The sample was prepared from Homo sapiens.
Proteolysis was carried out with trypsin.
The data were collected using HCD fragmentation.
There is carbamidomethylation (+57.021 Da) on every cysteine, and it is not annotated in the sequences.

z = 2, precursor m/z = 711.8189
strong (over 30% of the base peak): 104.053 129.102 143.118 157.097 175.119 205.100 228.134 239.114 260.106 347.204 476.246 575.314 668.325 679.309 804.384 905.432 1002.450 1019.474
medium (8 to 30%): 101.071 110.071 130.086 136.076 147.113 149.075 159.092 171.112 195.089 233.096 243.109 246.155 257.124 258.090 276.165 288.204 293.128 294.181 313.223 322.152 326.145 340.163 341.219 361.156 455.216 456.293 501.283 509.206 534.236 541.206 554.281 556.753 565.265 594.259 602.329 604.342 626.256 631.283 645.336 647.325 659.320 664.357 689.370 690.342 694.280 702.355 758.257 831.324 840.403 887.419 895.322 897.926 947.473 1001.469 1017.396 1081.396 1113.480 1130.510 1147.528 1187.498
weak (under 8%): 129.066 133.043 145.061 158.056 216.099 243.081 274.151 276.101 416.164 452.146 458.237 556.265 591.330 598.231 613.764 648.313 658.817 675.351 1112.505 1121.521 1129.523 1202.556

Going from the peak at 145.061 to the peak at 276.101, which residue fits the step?
The interval measures 131.040 and matches methionine (M), residue mass 131.040.

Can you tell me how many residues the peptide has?
12 residues in total.

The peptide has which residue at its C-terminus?
Arginine, written R.

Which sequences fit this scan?
[+43.0058]-TMQNTNDVETAR
ID confidence: 0.99

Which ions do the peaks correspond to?
101.071 is imm. Q, 104.053 is imm. M, 145.061 is b1, 175.119 is y1, 246.155 is y2, 258.090 is b2-H2O, 276.101 is b2, 347.204 is y3, 458.237 is y4-H2O, 476.246 is y4, 565.265 is y10-H2O++, 575.314 is y5, 631.283 is y11-NH3++, 690.342 is y6, 804.384 is y7, 887.419 is y8-H2O, 905.432 is y8, 1001.469 is y9-H2O, 1002.450 is y9-NH3, 1019.474 is y9, 1129.523 is y10-H2O, 1130.510 is y10-NH3, 1147.528 is y10

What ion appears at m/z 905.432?
That's y8 at m/z 905.432, in other words the last 8 residues (TNDVETAR), charge 1+.

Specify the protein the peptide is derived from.
Catenin beta-1 (CTNNB1, P35222), residues 201 to 212.